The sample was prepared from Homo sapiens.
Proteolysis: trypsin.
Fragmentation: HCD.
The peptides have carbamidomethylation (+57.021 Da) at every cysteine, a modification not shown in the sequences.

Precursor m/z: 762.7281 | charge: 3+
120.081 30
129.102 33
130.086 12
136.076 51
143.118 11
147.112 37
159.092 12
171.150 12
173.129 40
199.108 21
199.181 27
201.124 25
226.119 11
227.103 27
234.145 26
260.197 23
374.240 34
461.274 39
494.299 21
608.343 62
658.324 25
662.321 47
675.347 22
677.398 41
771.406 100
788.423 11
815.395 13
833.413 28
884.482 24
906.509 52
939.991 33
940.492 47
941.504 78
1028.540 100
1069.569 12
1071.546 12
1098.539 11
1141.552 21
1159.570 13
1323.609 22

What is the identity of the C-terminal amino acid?
Residue: lysine (K).

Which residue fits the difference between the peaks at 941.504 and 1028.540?
The difference is 87.036, which corresponds to serine (S), residue mass 87.032.

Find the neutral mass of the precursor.
2285.162 Da, calculated as (m/z − 1.00728) × 3.

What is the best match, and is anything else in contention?
LTESLAM[Oxidation]APASAVSGLYFSNLK - very strong

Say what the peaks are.
imm F at 120.081, y(1)-H2O at 129.102, y(1)-NH3 at 130.086, imm Y at 136.076, y(1) at 147.112, internal SL-CO at 173.129, internal SL at 201.124, y(2) at 260.197, y(3) at 374.240, y(4) at 461.274, y(5) at 608.343, y(6) at 771.406, b(8)-H2O at 815.395, b(8) at 833.413, y(7) at 884.482, y(8) at 941.504, y(9) at 1028.540, b(12)-H2O at 1141.552, b(12) at 1159.570

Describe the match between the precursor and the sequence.
Error +0.5 ppm vs. calculated m/z 762.7277.

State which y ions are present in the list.
y1, y2, y3, y4, y5, y6, y7, y8 and y9.

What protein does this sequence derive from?
Methionine synthase (MTR, Q99707), residues 1203 to 1224.

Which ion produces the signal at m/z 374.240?
Ion: y(3). m/z: 374.240. Corresponds to the last 3 residues (NLK), charge 1+.